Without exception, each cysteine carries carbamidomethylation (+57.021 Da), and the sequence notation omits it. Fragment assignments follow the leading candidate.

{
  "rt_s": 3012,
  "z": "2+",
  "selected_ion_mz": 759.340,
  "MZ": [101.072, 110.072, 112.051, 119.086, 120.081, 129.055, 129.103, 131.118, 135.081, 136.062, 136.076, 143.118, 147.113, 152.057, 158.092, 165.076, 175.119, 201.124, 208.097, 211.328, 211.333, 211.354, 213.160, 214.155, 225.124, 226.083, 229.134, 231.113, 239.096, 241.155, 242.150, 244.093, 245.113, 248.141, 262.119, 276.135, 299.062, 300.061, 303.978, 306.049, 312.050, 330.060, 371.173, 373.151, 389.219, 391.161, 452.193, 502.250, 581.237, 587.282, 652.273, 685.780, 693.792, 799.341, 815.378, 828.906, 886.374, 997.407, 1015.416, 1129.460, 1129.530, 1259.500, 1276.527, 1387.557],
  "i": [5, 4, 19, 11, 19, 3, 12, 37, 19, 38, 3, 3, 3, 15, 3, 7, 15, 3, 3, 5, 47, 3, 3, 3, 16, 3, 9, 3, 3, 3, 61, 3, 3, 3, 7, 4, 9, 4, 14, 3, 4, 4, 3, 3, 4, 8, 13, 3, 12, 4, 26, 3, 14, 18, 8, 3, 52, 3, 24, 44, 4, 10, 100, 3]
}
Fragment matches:
101.072	immonium Q
120.081	immonium F
158.092	y1-NH3
175.119	y1
214.155	a2
225.124	b2-NH3
226.083	int(NE-H2O)
242.150	b2
244.093	int(NE)
248.141	int(QF-CO)
262.119	int(FN)
276.135	int(QF)
373.151	int(FNE-H2O)
389.219	b3
391.161	int(FNE)
452.193	y3
581.237	y4
652.273	y5
693.792	y11-H2O 2+
799.341	y6
886.374	y7
997.407	y8-H2O
1015.416	y8
1129.460	y9
1259.500	y10-NH3
1276.527	y10
1387.557	y11-NH3
Match: IQFNESFAEM(+31.99)NR
Assignment confidence: 85%
Other candidates: another sequence or form (15%)
Formula: C64H96N18O23S
Theoretical neutral mass: 1516.6616 Da
Intensity explained: 60%
Bond coverage: 9 of 11
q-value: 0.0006
Protein match: Cytochrome c oxidase subunit 4 isoform 1, mitochondrial (Cox4i1, P19783)
Neutral mass: 1516.665 Da
Residues the ladder does not order: I1-Q2, M10-N11

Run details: The sample was obtained from Mus musculus. Brain hemispheres were dissociated to single cells, UV254-cross-linked or not, lysed in GndHCl and LysC-digested. Lysates were pre-cleared with empty beads (some samples), pulled down with oligo(dT), RNase-treated and trypsin-digested. Peptides were desalted on SCX/C18 StageTips and run by nanoLC-MS/MS on a Q Exactive HF with HCD DDA top12. Recorded for this sample: material: brain hemisphere dissociated cells; genotype: wild type (R6/2 littermate); treatment: UV cross-linked (254 nm); extract: oligo(dT) pull-down of RNA-bound peptides; method: Q Exactive HF, C18 nanoLC, DDA. Digestion protease: trypsin. Fragmentation technique: HCD.